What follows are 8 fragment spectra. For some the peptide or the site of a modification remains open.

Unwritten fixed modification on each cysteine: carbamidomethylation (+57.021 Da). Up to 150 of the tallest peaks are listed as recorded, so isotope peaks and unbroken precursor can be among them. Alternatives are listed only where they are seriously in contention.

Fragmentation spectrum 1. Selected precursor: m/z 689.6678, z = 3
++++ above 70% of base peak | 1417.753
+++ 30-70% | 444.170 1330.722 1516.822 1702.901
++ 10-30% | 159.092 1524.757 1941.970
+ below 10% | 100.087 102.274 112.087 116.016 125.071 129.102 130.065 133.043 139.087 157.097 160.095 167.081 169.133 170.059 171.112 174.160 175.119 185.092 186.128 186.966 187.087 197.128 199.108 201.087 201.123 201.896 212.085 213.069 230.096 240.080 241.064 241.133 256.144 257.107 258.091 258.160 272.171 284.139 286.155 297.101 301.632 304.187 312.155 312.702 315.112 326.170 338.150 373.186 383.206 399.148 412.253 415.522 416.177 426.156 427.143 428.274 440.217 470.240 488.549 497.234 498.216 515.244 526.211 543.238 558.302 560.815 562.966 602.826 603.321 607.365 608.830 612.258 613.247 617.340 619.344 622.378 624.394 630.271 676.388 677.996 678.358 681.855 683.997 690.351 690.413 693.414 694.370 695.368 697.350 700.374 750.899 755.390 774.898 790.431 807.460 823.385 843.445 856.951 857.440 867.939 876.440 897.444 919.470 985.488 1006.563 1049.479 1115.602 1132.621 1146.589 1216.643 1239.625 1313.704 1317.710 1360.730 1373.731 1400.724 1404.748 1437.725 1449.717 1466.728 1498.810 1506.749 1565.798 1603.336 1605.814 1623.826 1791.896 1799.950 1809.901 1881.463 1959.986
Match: CPWVSPTP(+15.99)VENCPVRPR, probability 0.35
Assigned peaks: imm R-NH3 at 112.087; a1 at 133.043; imm W at 159.092; imm W 13C at 160.095; y1 at 175.119; a2 at 230.096; b2-H2O at 240.080; b2 at 258.091; y2 at 272.171; y5-NH3 2+ at 304.187; internal PTP(+15.99) at 312.155; y5 2+ at 312.702; internal WVS at 373.186; internal PWV at 383.206; a3 at 416.177; b3-H2O at 426.156; y3 at 428.274; b3 at 444.170; internal PWVS at 470.240; a4 at 515.244; b4 at 543.238; y5-NH3 at 607.365; b5-H2O at 612.258; y5 at 624.394; b5 at 630.271; precursor-NH3 3+ at 683.997; y10 at 1239.625; y12 at 1437.725; y13-H2O at 1506.749; y13 at 1524.757; y14-H2O at 1605.814; y14 at 1623.826; y15-H2O at 1791.896; y15 at 1809.901

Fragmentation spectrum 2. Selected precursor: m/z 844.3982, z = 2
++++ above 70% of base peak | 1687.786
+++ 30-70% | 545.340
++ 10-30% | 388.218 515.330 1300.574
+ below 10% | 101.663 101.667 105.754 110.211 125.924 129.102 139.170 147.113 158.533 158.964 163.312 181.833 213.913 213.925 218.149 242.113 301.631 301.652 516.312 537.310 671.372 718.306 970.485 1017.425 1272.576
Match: GSSGESGRP(+15.99)GEP(+15.99)GLP(+15.99)GAK, probability 0.40
Assigned peaks: y1-H2O at 129.102; y1 at 147.113; y2 at 218.149; internal P(+15.99)GA at 242.113; y4 at 388.218; y7 at 671.372; b8 at 718.306; y10 at 970.485; b11 at 1017.425; a14 at 1272.576; b14 at 1300.574; precursor at 1687.786

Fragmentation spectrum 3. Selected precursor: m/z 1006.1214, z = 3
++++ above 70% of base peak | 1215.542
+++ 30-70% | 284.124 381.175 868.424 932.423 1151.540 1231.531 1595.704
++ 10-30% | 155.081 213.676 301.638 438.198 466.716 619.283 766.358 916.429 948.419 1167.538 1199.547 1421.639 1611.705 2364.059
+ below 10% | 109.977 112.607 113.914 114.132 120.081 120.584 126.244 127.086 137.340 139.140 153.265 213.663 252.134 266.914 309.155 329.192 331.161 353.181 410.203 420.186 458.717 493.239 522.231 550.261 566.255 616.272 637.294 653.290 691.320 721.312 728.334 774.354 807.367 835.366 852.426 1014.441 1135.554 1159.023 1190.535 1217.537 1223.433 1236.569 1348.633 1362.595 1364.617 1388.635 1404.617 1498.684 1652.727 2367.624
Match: GPPGPSGSP(+15.99)GPQGFQGPPGEPGEPGSSGAM(+15.99)GPR, probability 0.70
Assigned peaks: imm F at 120.081; a2 at 127.086; b2 at 155.081; b3 at 252.134; internal PGE at 284.124; b4 at 309.155; y3 at 329.192; internal PPGE at 381.175; internal PGEPG at 438.198; y10 2+ at 466.716; b6 at 493.239; y11-H2O 2+ at 522.231; b7 at 550.261; b8-H2O at 619.283; b8 at 637.294; y7 at 691.320; b10 at 807.367; y9 at 835.366; y10-CH4SO at 868.424; y10 at 932.423; y13-CH4SO at 1151.540; y25 2+ at 1190.535; y13 at 1215.542; b14 at 1236.569; b15 at 1364.617; b16-NH3 at 1404.617; b16 at 1421.639; y17 at 1595.704; y18 at 1652.727

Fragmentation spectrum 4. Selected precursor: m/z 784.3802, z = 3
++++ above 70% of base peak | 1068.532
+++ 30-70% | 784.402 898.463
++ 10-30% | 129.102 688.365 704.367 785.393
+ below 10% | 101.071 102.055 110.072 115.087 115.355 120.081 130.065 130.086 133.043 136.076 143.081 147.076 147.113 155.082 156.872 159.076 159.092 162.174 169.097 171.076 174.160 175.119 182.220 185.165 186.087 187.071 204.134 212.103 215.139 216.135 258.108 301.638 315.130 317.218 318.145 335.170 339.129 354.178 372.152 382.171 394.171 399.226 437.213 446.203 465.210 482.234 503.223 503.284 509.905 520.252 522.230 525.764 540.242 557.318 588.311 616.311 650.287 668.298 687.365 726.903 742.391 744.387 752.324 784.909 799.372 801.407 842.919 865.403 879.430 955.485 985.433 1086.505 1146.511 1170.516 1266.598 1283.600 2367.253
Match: GEQGPAGAP(+15.99)GFQGLP(+15.99)GPGGP(+15.99)AGELGK, probability 0.70
Assigned peaks: imm Q at 101.071; imm E at 102.055; imm F at 120.081; y1-H2O at 129.102; y1-NH3 at 130.086; internal P(+15.99)G-CO at 143.081; y1 at 147.113; internal GP at 155.082; a2 at 159.076; internal PA at 169.097; internal P(+15.99)G at 171.076; internal QG at 186.087; b2 at 187.071; y2 at 204.134; internal GPG at 212.103; internal EQ at 258.108; b3 at 315.130; y3 at 317.218; internal P(+15.99)GF at 318.145; internal QGPA at 354.178; b4 at 372.152; internal P(+15.99)GPGG at 382.171; internal P(+15.99)GFQ at 446.203; internal P(+15.99)GFQG at 503.223; y5 at 503.284; b6-H2O at 522.230; y12-H2O 2+ at 525.764; b6 at 540.242; internal P(+15.99)GFQGL at 616.311; b8-H2O at 650.287; b8 at 668.298; y7 at 687.365; y8 at 744.387; y9 at 801.407; y10 at 898.463; y11 at 955.485; b11 at 985.433; y12 at 1068.532; b13 at 1170.516; b14 at 1283.600

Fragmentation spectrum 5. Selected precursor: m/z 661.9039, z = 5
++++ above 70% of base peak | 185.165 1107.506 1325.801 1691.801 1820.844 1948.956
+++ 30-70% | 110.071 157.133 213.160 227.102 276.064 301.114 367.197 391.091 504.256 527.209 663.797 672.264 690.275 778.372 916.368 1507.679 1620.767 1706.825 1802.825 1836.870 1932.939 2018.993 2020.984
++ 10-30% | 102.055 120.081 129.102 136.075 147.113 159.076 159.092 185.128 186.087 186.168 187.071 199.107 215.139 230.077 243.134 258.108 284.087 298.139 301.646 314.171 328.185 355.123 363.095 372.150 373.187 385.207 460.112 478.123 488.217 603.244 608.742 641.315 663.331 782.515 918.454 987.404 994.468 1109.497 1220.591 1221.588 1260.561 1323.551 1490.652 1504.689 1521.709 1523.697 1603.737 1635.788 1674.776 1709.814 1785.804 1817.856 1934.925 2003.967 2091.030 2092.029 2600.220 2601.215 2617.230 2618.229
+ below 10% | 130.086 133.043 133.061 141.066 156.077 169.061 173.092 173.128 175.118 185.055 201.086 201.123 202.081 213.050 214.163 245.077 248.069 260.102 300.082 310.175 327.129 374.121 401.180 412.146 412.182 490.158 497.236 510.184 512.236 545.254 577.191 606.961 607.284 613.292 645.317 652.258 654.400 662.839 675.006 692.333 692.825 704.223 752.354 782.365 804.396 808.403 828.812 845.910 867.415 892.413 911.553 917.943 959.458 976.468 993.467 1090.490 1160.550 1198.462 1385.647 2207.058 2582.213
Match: not identified

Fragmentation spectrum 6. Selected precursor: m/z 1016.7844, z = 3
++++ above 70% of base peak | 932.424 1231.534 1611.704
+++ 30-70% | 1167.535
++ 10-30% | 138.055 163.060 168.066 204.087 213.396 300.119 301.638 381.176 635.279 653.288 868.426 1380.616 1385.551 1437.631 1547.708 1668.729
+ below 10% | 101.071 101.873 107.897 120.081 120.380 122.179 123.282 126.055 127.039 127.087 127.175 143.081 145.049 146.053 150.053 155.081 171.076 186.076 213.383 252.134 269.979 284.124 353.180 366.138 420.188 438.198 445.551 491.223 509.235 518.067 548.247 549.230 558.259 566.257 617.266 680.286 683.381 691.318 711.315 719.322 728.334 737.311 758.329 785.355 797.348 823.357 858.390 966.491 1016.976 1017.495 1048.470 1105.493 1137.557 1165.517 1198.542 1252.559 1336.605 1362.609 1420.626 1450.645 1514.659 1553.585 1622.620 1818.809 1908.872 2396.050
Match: GPPGP(+15.99)SGSP(+15.99)GPQGFQGPPGEP(+15.99)GEP(+15.99)GASGAM(+15.99)GPR, probability 0.30; else GPP(+15.99)GPSGSP(+15.99)GPQGFQGPPGEP(+15.99)GEP(+15.99)GASGAMGP(+15.99)R, probability 0.05
Localization is not certain.
Assigned peaks under the best match: imm Q at 101.071; imm F at 120.081; a2 at 127.087; internal GP(+15.99)-CO at 143.081; b2 at 155.081; internal GP(+15.99) at 171.076; b3 at 252.134; internal PGE at 284.124; internal GEP(+15.99) at 300.119; internal PPGE at 381.176; b6-H2O at 491.223; b6 at 509.235; b7-H2O at 548.247; b7 at 566.257; b8-H2O at 635.279; b8 at 653.288; y7 at 691.318; y17-H2O 2+ at 797.348; b10 at 823.357; y10-CH4SO at 868.426; y10 at 932.424; b12 at 1048.470; b13 at 1105.493; y13-CH4SO at 1167.535; y13 at 1231.534; b14 at 1252.559; b15-H2O at 1362.609; b15 at 1380.616; b16 at 1437.631; y16-CH4SO at 1450.645; y16 at 1514.659; y17-CH4SO at 1547.708; y17 at 1611.704; y18 at 1668.729; y25 at 2396.050

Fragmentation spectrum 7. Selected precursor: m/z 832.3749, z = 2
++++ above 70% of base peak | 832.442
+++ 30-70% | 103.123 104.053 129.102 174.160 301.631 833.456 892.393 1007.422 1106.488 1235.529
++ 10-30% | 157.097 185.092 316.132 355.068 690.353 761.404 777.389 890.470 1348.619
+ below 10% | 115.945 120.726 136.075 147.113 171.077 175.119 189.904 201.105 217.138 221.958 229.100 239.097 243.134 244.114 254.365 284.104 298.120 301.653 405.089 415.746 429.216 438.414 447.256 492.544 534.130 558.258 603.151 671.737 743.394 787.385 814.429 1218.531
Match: SPMIEVN(+0.98)NYYYNR, probability 0.98
Modifications: deamidation on N7
Share of listed intensity explained: 41%
Residues the ladder does not order: S1-P2, N8-N12
Assigned peaks: imm M at 104.053; imm Y at 136.075; a2 at 157.097; y1 at 175.119; b2 at 185.092; internal PM-CO at 201.105; internal PM at 229.100; internal IE at 243.134; b3-H2O at 298.120; b3 at 316.132; b4 at 429.216; b5 at 558.258; y6 at 892.393; y7 at 1007.422; y8 at 1106.488; y9 at 1235.529; y10 at 1348.619

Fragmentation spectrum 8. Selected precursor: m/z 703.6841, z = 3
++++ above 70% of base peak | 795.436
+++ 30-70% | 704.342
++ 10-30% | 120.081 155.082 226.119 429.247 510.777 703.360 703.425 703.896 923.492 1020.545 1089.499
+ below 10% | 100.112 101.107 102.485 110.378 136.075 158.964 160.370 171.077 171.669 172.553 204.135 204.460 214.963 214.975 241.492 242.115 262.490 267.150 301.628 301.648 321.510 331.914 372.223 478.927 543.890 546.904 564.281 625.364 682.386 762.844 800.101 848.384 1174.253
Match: GEGGPAGPPGAP(+15.99)GAPGAP(+15.99)GPVGPAGK, probability 0.35
Assigned peaks: imm K at 101.107; internal GP at 155.082; internal P(+15.99)G at 171.077; y2 at 204.135; internal GPA at 226.119; internal GAP(+15.99) at 242.115; y4 at 372.223; y5 at 429.247; y12 2+ at 510.777; y7 at 625.364; y8 at 682.386; y9 at 795.436; b11 at 848.384; y11 at 923.492; y12 at 1020.545; b14 at 1089.499

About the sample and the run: The sample was prepared from Xenopus laevis. enzyme=trypsin. Instrument: Q Exactive HF-X. Note that fragments of known charge are reported as if singly charged.